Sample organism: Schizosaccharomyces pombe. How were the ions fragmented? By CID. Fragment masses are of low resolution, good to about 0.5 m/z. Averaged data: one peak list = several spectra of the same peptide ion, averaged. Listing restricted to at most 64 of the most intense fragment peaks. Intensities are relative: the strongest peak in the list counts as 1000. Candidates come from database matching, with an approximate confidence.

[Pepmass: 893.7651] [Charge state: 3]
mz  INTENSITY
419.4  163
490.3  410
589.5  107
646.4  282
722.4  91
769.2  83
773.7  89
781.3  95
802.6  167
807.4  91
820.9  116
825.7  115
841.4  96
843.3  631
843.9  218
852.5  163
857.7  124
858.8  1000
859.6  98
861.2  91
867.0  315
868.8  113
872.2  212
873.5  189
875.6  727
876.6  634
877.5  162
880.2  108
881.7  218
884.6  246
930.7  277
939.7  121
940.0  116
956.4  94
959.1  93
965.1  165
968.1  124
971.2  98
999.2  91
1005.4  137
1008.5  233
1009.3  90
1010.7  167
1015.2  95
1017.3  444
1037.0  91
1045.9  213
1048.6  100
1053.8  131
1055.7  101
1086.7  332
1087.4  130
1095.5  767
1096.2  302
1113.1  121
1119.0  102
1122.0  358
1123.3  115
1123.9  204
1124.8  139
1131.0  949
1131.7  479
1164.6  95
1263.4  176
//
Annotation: y3 (419.4), y4 (490.3), y5 (589.5), y6 (646.4), y8 (802.6), y9 (873.5), y17++ (867.0), b16++ (875.6), b18++ (939.7), b19++ (968.1), b20++ (1017.3), b22++ (1095.5), b23++ (1131.0), b19-H2O++ (959.1), b20-H2O++ (1008.5), b21-H2O++ (1037.0), b22-H2O++ (1086.7), b23-H2O++ (1122.0)
Proposed sequence: NAFATHFASDGPM[+15.9949]C[+57.0215]LIGAGVGVAPFR [very likely]
Bond coverage: 9 of 25
Protein: Uncharacterized FAD-binding protein C12C2.03c (SPBC12C2.03c, Q09744)
Position in protein: 385-410
Taxon: Schizosaccharomyces pombe
Order not shown by the fragments: N1-S9, D10-I16, P24-R26